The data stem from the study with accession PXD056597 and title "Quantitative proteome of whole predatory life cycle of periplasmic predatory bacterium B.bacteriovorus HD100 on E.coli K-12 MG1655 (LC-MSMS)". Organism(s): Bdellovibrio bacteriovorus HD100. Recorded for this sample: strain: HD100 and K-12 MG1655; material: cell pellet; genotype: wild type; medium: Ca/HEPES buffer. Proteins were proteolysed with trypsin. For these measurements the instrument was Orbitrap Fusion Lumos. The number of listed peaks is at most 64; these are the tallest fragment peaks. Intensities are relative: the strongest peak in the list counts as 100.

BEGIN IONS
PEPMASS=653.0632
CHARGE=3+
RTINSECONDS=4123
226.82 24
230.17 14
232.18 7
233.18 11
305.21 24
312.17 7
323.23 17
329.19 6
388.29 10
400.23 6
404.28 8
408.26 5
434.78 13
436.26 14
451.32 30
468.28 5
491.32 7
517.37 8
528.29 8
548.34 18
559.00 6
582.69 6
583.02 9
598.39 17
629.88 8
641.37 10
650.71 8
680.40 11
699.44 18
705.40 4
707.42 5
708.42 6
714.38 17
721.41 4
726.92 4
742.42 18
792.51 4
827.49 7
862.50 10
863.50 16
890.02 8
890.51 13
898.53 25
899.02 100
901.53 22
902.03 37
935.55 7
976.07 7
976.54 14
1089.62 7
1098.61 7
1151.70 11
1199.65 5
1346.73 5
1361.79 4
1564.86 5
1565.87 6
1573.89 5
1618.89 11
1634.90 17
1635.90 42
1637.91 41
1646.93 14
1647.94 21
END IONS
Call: (+304.21)-MK(+304.21)LNYTFK(+304.21) (prob. 50%) / (+304.21)-MK(+304.21)INYTFK(+304.21) (prob. 50%)
Precursor neutral mass: 1956.168 Da
Peak annotations for the leading candidate: 451.32 y1 +K(+304.21); 598.39 y2 +F; 699.44 y3 +T; 862.50 y4 +Y; 976.54 y5 +N; 1089.62 y6 +L; 436.26 b1 +(+304.21)-M; 434.78 b2(2+) +K(+304.21); 491.32 b3(2+) +L; 548.34 b4(2+) +N; 629.88 b5(2+) +Y; 680.40 b6(2+) +T; 408.26 a1; 305.21 whole tag